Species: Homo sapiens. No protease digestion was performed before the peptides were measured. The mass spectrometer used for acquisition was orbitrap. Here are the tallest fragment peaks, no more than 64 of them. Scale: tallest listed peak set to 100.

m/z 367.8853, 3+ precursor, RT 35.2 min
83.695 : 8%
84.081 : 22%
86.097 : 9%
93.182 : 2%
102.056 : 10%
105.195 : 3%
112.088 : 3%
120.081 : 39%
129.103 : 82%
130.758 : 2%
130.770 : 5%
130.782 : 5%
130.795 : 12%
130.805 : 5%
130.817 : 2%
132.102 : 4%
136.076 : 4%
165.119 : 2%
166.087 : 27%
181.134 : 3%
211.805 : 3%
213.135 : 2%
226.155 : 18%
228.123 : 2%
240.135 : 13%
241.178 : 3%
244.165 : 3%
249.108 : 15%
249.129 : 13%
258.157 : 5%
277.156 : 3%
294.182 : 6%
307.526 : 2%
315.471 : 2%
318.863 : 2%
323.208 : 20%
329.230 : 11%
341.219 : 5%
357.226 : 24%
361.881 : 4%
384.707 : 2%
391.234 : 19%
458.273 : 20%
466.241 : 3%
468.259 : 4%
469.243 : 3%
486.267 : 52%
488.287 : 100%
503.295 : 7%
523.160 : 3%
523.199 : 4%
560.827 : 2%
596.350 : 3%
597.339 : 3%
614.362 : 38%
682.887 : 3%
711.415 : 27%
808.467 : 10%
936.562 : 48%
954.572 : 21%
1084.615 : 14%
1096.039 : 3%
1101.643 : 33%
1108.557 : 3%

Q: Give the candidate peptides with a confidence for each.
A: RTVEKPPKF, 99%

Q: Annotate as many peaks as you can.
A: [(84.081, "immonium K-NH3"), (102.056, "immonium E"), (112.088, "immonium R-NH3"), (120.081, "immonium F"), (166.087, "y1"), (226.155, "KP internal"), (258.157, "b2"), (277.156, "y2-NH3"), (294.182, "y2"), (323.208, "KPP internal"), (329.230, "a3"), (357.226, "b3"), (361.881, "precursor-H2O+++"), (391.234, "y3"), (458.273, "a4"), (468.259, "b4-H2O"), (469.243, "b4-NH3"), (486.267, "b4"), (488.287, "y4"), (596.350, "b5-H2O"), (597.339, "b5-NH3"), (614.362, "b5"), (711.415, "b6"), (808.467, "b7"), (936.562, "b8"), (1101.643, "precursor")]

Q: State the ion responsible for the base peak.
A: The peak at m/z 488.287 is assigned to y4, which represents the last 4 residues (PPKF), charge 1+.

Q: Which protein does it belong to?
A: Spectrin beta chain, erythrocytic (SPTB, P11277), residues 348 to 356 (not unique: other genes encoding it, 2).